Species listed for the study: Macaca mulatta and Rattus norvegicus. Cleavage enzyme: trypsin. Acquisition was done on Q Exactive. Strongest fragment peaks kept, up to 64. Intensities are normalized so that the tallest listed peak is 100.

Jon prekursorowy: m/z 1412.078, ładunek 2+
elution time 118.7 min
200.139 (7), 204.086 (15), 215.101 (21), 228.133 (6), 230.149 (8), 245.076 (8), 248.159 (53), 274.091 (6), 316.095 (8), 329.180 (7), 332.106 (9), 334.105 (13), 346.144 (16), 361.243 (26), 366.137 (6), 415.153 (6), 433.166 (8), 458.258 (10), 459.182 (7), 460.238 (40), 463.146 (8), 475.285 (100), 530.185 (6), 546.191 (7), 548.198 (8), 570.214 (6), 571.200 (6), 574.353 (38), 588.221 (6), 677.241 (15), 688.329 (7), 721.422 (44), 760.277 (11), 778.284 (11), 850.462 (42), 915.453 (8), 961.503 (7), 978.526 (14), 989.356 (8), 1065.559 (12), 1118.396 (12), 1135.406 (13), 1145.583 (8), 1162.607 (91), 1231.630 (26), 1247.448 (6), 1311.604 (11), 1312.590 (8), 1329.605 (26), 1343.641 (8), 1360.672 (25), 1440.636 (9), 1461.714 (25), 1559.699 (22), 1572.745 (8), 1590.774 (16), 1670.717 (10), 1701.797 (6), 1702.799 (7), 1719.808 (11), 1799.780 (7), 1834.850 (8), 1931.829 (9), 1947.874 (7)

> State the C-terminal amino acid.
Residue: lysine (K).

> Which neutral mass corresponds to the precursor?
2822.141 Da, obtained as 2 × (m/z − 1.00728).

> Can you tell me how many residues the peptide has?
Its length is 24 residues.

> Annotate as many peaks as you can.
y2 at 248.16; y3 at 361.24; y4 at 475.29; y5 at 574.35; y6 at 721.42; y7 at 850.46; y8 at 978.53; y9 at 1065.56; y10 at 1162.61; y11 at 1329.61; y13 at 1559.70; y16 at 1931.83; b2 at 215.10; b3 at 346.14; b5 at 548.20; b6 at 677.24; b7 at 778.28; b10 at 1135.41; y2-H2O at 230.15; y4-NH3 at 458.26; y8-NH3 at 961.50; y10-NH3 at 1145.58; y11-H3PO4 at 1231.63; y11-H2O at 1311.60; y11-NH3 at 1312.59; y12-H3PO4 at 1360.67; y12-H2O at 1440.64; y13-H3PO4 at 1461.71; y14-H3PO4 at 1590.77; y14-H2O at 1670.72; y15-H3PO4 at 1719.81; y15-H2O at 1799.78; y17-H3PO4 at 1947.87; b5-H2O at 530.19; b7-H2O at 760.28; b9-NH3 at 989.36; b10-NH3 at 1118.40; NI-CO internal at 200.14; NI internal at 228.13; DE internal at 245.08; MSD-H2O internal at 316.10; NIT internal at 329.18; SDE internal at 332.11; MSD internal at 334.11; ETNN internal at 459.18; MSDE internal at 463.15; PSQEFV internal at 688.33

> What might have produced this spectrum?
DVMSDETNNEETES(ph)PSQEFVNITK [0.99]

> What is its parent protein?
Microtubule-associated protein 1B (Map1b, P15205, Rattus norvegicus), residues 1135 to 1158; number of other genes with the same peptide: 2.

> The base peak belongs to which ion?
Peak at m/z 475.285, assigned y4: the last 4 residues (NITK), charge 1+.

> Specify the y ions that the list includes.
y2, y3, y4, y5, y6, y7, y8, y9, y10, y11, y13 and y16.

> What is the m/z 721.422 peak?
m/z 721.422 is y6: the last 6 residues (FVNITK), charge 1+.